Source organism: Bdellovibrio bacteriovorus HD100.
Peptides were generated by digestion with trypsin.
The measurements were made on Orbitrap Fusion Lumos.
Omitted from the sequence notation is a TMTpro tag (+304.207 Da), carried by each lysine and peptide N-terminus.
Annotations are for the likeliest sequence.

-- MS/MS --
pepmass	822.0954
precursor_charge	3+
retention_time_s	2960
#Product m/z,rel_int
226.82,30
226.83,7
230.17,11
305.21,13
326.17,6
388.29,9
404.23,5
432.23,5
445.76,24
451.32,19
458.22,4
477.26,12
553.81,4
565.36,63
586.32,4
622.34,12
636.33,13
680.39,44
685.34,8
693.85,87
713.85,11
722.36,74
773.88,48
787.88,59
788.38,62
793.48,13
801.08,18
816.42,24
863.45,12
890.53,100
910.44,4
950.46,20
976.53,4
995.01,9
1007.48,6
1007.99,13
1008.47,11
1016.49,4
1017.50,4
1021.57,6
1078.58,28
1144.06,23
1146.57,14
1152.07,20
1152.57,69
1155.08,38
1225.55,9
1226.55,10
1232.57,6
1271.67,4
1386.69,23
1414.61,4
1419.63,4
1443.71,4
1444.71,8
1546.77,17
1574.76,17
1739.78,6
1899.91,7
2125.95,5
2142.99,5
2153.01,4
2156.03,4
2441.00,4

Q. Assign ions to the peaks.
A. 451.32 is y1 +K | 565.36 is y2 +N | 680.39 is y3 +D | 793.48 is y4 +L | 890.53 is y5 +P | 445.76 is y5++ | 1021.57 is y6 +M | 1078.58 is y7 +G | 477.26 is b2 +GD | 863.45 is b5 +RTE | 432.23 is b5++ | 976.53 is b6 +I | 1271.67 is b9 +GTH | 636.33 is b9++ | 1386.69 is b10 +D | 693.85 is b10++ | 1443.71 is b11 +G | 722.36 is b11++ | 1574.76 is b12 +M | 787.88 is b12++ | 1899.91 is b15 +PLD | 950.46 is b15++ | 1007.48 is b16++ +N | 685.34 is b10-NH3++ | 713.85 is b11-NH3++ | 816.42 is prec-NH3+++ | 326.17 is int. PLD | 305.21 is intact tag | 788.38 is b12++ 13C

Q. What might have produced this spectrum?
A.
  GDRTEIGTHDGMPLDNK | secure

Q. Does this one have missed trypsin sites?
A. 1 found, after R3.

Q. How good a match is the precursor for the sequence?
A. A theoretical m/z of 822.0964 puts the error at -1.2 ppm.

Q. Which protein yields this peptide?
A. NADH dehydrogenase I chain G (nuoG, Q6MIR8), residues 150 to 166.

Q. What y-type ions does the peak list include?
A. y1, y2, y3, y4, y5, y6 and y7.